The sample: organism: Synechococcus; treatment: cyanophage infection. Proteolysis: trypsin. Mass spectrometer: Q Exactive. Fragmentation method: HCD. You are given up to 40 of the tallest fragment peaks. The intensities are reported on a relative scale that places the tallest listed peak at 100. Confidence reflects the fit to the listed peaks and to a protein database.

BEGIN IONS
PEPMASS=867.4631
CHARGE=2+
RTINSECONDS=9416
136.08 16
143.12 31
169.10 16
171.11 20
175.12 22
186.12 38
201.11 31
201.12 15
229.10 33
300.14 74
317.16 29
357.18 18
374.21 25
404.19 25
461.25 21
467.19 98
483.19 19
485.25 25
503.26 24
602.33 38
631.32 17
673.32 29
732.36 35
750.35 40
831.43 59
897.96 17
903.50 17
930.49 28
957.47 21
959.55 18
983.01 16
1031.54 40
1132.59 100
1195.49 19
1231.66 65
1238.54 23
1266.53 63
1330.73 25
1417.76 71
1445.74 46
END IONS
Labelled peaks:
- 175.12: y1
- 201.12: VT internal
- 300.14: b2-NH3
- 317.16: b2
- 374.21: y4
- 404.19: b3
- 485.25: b4-H2O
- 503.26: b4
- 602.33: b5
- 631.32: y7
- 732.36: y8
- 831.43: y9
- 903.50: b8
- 930.49: y10
- 1031.54: y11
- 1132.59: y12
- 1231.66: y13
- 1330.73: y14
- 1417.76: y15
Candidates, best first:
#1 MK(+57.02)SVVTTVVTAADAAGR (confidence 45%)
#2 (+57.02)-MKSVVTTVVTAADAAGR (confidence 25%)
#3 other (confidence 30%)
These differ only in where the modification sits.